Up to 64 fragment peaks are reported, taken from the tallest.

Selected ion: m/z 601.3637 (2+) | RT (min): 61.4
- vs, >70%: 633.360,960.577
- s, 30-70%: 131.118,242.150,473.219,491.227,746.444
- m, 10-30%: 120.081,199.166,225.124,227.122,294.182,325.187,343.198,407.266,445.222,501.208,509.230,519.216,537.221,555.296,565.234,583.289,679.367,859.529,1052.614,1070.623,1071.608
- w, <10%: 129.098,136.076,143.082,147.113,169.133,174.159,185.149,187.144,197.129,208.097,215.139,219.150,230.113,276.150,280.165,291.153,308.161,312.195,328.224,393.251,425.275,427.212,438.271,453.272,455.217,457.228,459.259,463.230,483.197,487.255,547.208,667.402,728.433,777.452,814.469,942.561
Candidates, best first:
- LQTIIPEIFK (low, 50%)
- LQTILPEIFK (low, 50%)
Annotation (first sequence): 147.11 y1, 294.18 y2, 407.27 y3, 633.36 y5, 746.44 y6, 859.53 y7, 960.58 y8, 242.15 b2, 343.20 b3, 728.43 y6-18, 942.56 y8-18, 1070.62 y9-18, 1071.61 y9-17, 225.12 b2-17, 325.19 b3-18, 438.27 b4-18, 777.45 b7-18, 187.14 internal-TI-28, 197.13 internal-TI-18, 215.14 internal-TI, 230.11 internal-QT, 328.22 internal-TII, 425.28 internal-TIIP, 453.27 internal-IIPE, 487.26 internal-PEIF, 120.08 immonium F

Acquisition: Proteins were digested with trypsin.